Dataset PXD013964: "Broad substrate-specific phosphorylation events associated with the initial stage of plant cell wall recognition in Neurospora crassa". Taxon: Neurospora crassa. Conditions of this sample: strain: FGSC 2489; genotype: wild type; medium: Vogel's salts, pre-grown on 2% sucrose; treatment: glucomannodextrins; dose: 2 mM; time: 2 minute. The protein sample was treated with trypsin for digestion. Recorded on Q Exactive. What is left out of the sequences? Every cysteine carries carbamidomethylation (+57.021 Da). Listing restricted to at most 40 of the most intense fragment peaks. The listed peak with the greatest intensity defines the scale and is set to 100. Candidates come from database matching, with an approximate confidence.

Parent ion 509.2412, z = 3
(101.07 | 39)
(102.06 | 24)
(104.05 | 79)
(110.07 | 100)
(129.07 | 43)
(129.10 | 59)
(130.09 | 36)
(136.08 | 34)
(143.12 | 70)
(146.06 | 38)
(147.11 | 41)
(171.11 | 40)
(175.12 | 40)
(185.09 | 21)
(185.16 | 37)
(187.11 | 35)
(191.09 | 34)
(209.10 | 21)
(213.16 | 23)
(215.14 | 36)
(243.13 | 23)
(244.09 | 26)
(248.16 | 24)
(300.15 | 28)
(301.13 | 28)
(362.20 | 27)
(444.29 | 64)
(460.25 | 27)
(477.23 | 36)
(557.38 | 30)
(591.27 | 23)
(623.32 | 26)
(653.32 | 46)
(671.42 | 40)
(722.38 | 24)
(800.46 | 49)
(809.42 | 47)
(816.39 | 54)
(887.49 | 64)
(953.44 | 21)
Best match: AGLEMAHYYQNTK 99%
Modifications: none; Backbone bonds with an ion: 7 of 12; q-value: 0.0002; Stretches of unproven order: A1-G2, L3-A6, Y9-Q10
Peaks accounted for:
m/z 101.07: a2
m/z 102.06: E immonium
m/z 104.05: M immonium
m/z 110.07: H immonium
m/z 129.07: b2
m/z 129.10: y1-H2O
m/z 130.09: y1-NH3
m/z 136.08: Y immonium
m/z 147.11: y1
m/z 248.16: y2
m/z 300.15: internal-GLE
m/z 362.20: y3
m/z 477.23: y7^2
m/z 653.32: y5
m/z 816.39: y6
m/z 953.44: y7